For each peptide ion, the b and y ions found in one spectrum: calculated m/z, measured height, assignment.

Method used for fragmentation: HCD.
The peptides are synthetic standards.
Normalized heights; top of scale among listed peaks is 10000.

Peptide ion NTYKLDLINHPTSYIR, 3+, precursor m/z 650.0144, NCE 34
	175.119  1631 "y1"
	216.098  2035 "b2"
	288.203  170 "y2"
	368.703  1379 "y6++"
	379.161  499 "b3"
	437.233  698 "y7++"
	451.266  289 "y3"
	494.254  332 "y8++"
	538.293  790 "b9++"
	538.298  790 "y4"
	550.796  293 "y9++"
	606.822  137 "b10++"
	607.338  813 "y10++"
	620.340  438 "b5"
	639.346  1429 "y5"
	664.852  943 "y11++"
	721.394  1716 "y12++"
	735.367  641 "b6"
	736.399  10000 "y6"
	785.441  1614 "y13++"
	848.451  701 "b7"
	866.973  625 "y14++"
	873.458  1520 "y7"
	917.497  116 "y15++"
	961.535  334 "b8"
	987.501  1783 "y8"
	1075.578  437 "b9"
	1100.585  486 "y9"
	1213.669  259 "y10"
	1328.696  326 "y11"
	1441.780  177 "y12"

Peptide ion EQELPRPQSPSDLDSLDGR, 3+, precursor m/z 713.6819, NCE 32
	175.119  329 "y1"
	232.140  2698 "y2"
	258.108  1103 "b2"
	347.167  246 "y3"
	387.151  766 "b3"
	460.251  334 "y4"
	537.757  918 "y10++"
	547.283  2249 "y5"
	662.310  1592 "y6"
	693.828  215 "y13++"
	771.879  358 "y14++"
	775.394  1002 "y7"
	820.405  10000 "y15++"
	876.947  1929 "y16++"
	890.421  629 "y8"
	941.469  3315 "y17++"
	977.453  715 "y9"
	978.500  511 "b8"
	1065.532  191 "b9"
	1074.506  641 "y10"
	1161.538  204 "y11"
	1386.650  237 "y13"

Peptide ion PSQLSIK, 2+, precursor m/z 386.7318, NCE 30
	147.113  5015 "y1"
	185.092  1519 "b2"
	260.197  873 "y2"
	313.151  1677 "b3"
	347.229  1772 "y3"
	426.235  465 "b4"
	460.313  1393 "y4"
	513.267  950 "b5"
	588.372  1438 "y5"
	675.404  10000 "y6"

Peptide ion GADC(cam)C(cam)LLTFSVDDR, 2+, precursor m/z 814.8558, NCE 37
	129.066  1357 "b2"
	175.119  6929 "y1"
	244.093  1895 "b3"
	290.146  10000 "y2"
	404.123  1111 "b4"
	405.173  1516 "y3"
	504.241  826 "y4"
	564.154  518 "b5"
	591.273  3418 "y5"
	677.238  292 "b6"
	738.342  3704 "y6"
	839.389  7588 "y7"
	952.473  6025 "y8"
	1065.557  2834 "y9"
	1225.588  1805 "y10"
	1385.619  277 "y11"
	1500.646  76 "y12"

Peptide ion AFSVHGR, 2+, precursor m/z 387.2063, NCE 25
	175.119  1005 "y1"
	219.113  1587 "b2"
	232.140  668 "y2"
	234.638  649 "y4++"
	278.154  4280 "y5++"
	306.145  1334 "b3"
	351.688  3350 "y6++"
	369.199  3228 "y3"
	468.268  2491 "y4"
	555.300  10000 "y5"

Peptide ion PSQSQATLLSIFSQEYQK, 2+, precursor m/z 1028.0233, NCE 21
	147.113  1500 "y1"
	313.151  2085 "b3"
	400.183  1864 "b4"
	438.235  2517 "y3"
	528.241  2834 "b5"
	567.277  2124 "y4"
	599.278  2922 "b6"
	695.336  1282 "y5"
	700.326  3257 "b7"
	782.368  4263 "y6"
	813.410  4575 "b8"
	926.494  7217 "b9"
	929.436  7891 "y7"
	935.981  1793 "y16++"
	1013.526  2113 "b10"
	1042.520  2932 "y8"
	1129.552  10000 "y9"
	1242.636  6074 "y10"
	1273.679  1760 "b12"
	1355.721  3108 "y11"
	1456.768  3660 "y12"
	1527.805  1874 "y13"

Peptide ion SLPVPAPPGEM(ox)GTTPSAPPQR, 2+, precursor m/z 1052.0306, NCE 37
	175.119  1053 "y1"
	201.123  1484 "b2"
	298.176  2961 "b3"
	397.245  413 "b4"
	400.230  397 "y3"
	497.283  4851 "y4"
	568.320  441 "y5"
	721.341  1682 "y14++"
	752.405  4409 "y7"
	769.867  10000 "y15++"
	853.453  1186 "y8"
	954.500  538 "y9"
	1011.522  1479 "y10"
	1158.557  319 "y11"
	1344.621  407 "y13"
	1441.674  938 "y14"
	1538.727  935 "y15"
	1706.817  432 "y17"

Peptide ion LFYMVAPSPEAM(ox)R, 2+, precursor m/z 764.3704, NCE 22
	175.119  64 "y1"
	261.160  688 "b2"
	322.154  42 "y2"
	393.191  92 "y3"
	402.189  122 "y7++"
	424.223  1536 "b3"
	437.708  94 "y8++"
	487.242  50 "y9++"
	552.762  86 "y10++"
	555.264  1150 "b4"
	619.287  391 "y5"
	634.294  892 "y11++"
	654.332  2172 "b5"
	706.319  242 "y6"
	707.828  64 "y12++"
	725.369  3567 "b6"
	803.372  10000 "y7"
	822.422  110 "b7"
	874.409  5352 "y8"
	909.454  169 "b8"
	973.477  1771 "y9"
	1104.518  644 "y10"
	1135.549  19 "b10"
	1206.586  15 "b11"
	1267.581  296 "y11"
	1353.622  13 "b12"

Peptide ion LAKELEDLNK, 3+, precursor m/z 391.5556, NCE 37
	147.113  8413 "y1"
	185.128  4075 "b2"
	261.156  10000 "y2"
	374.240  3569 "y3"
	442.266  2625 "b4"
	489.267  3640 "y4"
	494.769  680 "y8++"
	555.350  545 "b5"
	618.309  2064 "y5"
	731.393  2202 "y6"
	860.436  2678 "y7"

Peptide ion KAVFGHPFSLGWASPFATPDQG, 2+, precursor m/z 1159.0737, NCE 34
	204.098  2502 "y2"
	299.208  269 "b3"
	319.125  1530 "y3"
	416.178  10000 "y4"
	446.276  254 "b4"
	503.298  389 "b5"
	517.225  2544 "y5"
	571.311  311 "b11++"
	640.357  3799 "b6"
	664.351  463 "b12++"
	699.870  594 "b13++"
	737.409  395 "b7"
	743.385  912 "b14++"
	791.912  421 "b15++"
	832.384  959 "y8"
	865.446  401 "b16++"
	884.478  737 "b8"
	900.965  399 "b17++"
	919.416  320 "y9"
	971.510  563 "b9"
	1084.594  1049 "b10"
	1141.615  816 "b11"
	1327.695  660 "b12"
	1398.732  696 "b13"
	1485.764  684 "b14"

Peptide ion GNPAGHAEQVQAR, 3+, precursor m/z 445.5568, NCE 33
	172.072  4258 "b2"
	175.119  2250 "y1"
	246.156  1786 "y2"
	374.215  4895 "y3"
	469.744  4941 "y8++"
	473.283  4812 "y4"
	498.254  4087 "y9++"
	533.773  5806 "y10++"
	545.257  390 "b11++"
	582.299  10000 "y11++"
	601.342  4026 "y5"
	730.384  4639 "y6"
	801.421  7690 "y7"
	995.502  1410 "y9"
	1066.539  610 "y10"

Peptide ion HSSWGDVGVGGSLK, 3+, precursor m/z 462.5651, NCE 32
	147.113  1394 "y1"
	225.098  2581 "b2"
	249.608  200 "b4++"
	260.197  949 "y2"
	278.119  243 "b5++"
	280.674  221 "y6++"
	312.130  472 "b3"
	335.633  161 "b6++"
	347.229  595 "y3"
	404.250  983 "y4"
	413.678  178 "b8++"
	461.272  9585 "y5"
	463.212  1203 "b9++"
	498.210  869 "b4"
	555.231  1342 "b5"
	560.340  2416 "y6"
	617.362  10000 "y7"
	670.258  9956 "b6"
	716.430  504 "y8"
	769.326  465 "b7"
	826.348  1882 "b8"
	831.457  178 "y9"
	925.416  198 "b9"

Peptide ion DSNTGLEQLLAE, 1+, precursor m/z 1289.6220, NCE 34
	148.060  837 "y1"
	203.066  853 "b2"
	219.098  2307 "y2"
	317.109  1577 "b3"
	332.182  1243 "y3"
	418.157  5581 "b4"
	475.178  6108 "b5"
	573.324  1569 "y5"
	588.262  9575 "b6"
	702.367  408 "y6"
	717.305  8633 "b7"
	845.364  7212 "b8"
	958.448  10000 "b9"
	1071.532  1646 "b10"
	1142.569  713 "b11"

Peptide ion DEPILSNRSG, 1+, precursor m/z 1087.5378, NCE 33
	245.077  3887 "b2"
	319.172  1942 "y3"
	342.130  8037 "b3"
	433.215  1699 "y4"
	455.214  5278 "b4"
	520.247  1735 "y5"
	568.298  1708 "b5"
	633.331  1733 "y6"
	655.330  687 "b6"
	843.468  10000 "y8"
	925.474  836 "b8"
	972.511  5176 "y9"